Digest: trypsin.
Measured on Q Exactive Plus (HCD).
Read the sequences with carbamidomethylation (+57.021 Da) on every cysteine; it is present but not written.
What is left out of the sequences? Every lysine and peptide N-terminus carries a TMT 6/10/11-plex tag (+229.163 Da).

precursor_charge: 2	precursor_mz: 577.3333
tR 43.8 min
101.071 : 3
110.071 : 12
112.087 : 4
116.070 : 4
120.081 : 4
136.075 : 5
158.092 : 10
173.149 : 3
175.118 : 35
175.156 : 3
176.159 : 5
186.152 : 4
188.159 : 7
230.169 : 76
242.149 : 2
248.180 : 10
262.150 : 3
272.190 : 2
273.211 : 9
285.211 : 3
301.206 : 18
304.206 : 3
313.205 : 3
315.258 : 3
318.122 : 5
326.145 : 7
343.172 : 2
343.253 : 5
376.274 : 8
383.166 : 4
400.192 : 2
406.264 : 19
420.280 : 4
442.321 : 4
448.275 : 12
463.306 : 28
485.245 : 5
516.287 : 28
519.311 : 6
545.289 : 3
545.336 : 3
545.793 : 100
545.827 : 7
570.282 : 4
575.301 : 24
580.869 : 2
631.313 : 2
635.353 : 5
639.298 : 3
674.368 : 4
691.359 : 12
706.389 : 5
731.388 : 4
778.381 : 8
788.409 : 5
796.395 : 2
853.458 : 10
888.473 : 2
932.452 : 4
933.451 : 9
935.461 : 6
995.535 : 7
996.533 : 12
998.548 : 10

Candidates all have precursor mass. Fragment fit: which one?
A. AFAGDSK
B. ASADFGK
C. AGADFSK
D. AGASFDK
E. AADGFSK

Option A. Matched b and y fragment ions: 9 for A, 4 for B, 6 for C, 4 for D and 6 for E.

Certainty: firm, 98%
Peak annotations: 376.274 y1, 463.306 y2, 635.353 y4, 706.389 y5, 853.458 y6, 301.206 b1, 448.275 b2, 519.311 b3, 691.359 b5, 273.211 a1, 420.280 a2, 120.081 immonium F, 230.169 intact tag